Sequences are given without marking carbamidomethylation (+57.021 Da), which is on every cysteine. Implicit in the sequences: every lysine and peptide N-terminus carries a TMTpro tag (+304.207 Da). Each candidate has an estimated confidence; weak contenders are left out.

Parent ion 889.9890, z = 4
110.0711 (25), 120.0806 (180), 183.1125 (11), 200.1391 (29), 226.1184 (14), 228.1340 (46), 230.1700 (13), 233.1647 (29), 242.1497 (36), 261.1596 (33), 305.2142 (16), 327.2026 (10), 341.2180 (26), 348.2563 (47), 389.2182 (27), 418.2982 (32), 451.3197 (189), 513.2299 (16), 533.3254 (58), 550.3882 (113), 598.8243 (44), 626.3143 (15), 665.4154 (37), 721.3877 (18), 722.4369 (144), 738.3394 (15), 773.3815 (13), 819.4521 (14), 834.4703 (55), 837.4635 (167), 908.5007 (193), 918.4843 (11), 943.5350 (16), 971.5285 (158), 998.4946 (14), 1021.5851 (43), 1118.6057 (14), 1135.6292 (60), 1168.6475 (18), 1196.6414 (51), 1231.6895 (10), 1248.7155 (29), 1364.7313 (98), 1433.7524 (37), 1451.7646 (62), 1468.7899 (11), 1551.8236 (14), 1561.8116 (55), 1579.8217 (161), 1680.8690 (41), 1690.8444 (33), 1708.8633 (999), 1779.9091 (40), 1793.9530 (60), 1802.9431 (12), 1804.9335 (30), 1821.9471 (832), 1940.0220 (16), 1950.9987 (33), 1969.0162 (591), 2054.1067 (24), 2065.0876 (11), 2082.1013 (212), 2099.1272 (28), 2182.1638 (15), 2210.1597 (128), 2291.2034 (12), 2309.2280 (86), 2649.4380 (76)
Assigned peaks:
* 451.3197 = y1 +K
* 550.3882 = y2 +V
* 665.4154 = y3 +D
* 722.4369 = y4 +G
* 837.4635 = y5 +D
* 908.5007 = y6 +A
* 1021.5851 = y7 +L
* 1135.6292 = y8 +N
* 1248.7155 = y9 +L
* 418.2982 = b1 +I
* 533.3254 = b2 +N(deam)
* 721.3877 = b4 +GM
* 834.4703 = b5 +I
* 971.5285 = b6 +H
* 1196.6414 = b8 +PQ
* 598.8243 = b8^2+
* 1364.7313 = b10 +PA
* 1451.7646 = b11 +S
* 1579.8217 = b12 +Q
* 1708.8633 = b13 +E
* 1821.9471 = b14 +I
* 1969.0162 = b15 +F
* 2082.1013 = b16 +L
* 2210.1597 = b17 +Q
* 2309.2280 = b18 +V
* 2649.4380 = b21 +LNL
* 819.4521 = y5-H2O
* 1118.6057 = y8-NH3
* 1231.6895 = y9-NH3
* 1433.7524 = b11-H2O
* 1561.8116 = b12-H2O
* 1690.8444 = b13-H2O
* 1804.9335 = b14-NH3
* 1950.9987 = b15-H2O
* 2065.0876 = b16-NH3
* 2291.2034 = b18-H2O
* 943.5350 = a6
* 1168.6475 = a8
* 1551.8236 = a12
* 1680.8690 = a13
* 1793.9530 = a14
* 2054.1067 = a16
* 2182.1638 = a17
* 200.1391 = internal-QV-CO
* 226.1184 = internal-PQ
* 228.1340 = internal-QV
* 233.1647 = internal-IF-CO
* 242.1497 = internal-LQ
* 261.1596 = internal-IF
* 327.2026 = internal-VLN
* 341.2180 = internal-LQV
* 389.2182 = internal-FLQ
* 513.2299 = internal-PASQE
* 626.3143 = internal-PASQEI
* 110.0711 = imm H
* 120.0806 = imm F
* 305.2142 = tag ion
Rank 1: IN(deam)GMIHPQPASQEIFLQVLNLADGDVK 0.99
Share of listed intensity explained: 96%
Backbone bonds with an ion: 23 of 26
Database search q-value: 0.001
From protein: Solute carrier family 15 member 2 (Slc15a2, Q63424)
Location: 401-427
Protein's organism: Rattus norvegicus
Observed mass: 3555.927 Da
Order not shown by the fragments: G3-M4, P7-Q8, P9-A10

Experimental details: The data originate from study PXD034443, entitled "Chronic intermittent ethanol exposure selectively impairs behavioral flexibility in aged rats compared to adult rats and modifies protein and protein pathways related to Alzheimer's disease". Sample organism: Rattus norvegicus. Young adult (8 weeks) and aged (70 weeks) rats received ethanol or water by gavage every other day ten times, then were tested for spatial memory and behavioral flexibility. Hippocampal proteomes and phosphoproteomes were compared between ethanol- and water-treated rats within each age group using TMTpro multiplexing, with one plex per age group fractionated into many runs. Protein cleavage by trypsin. The instrument used was Q Exactive HF.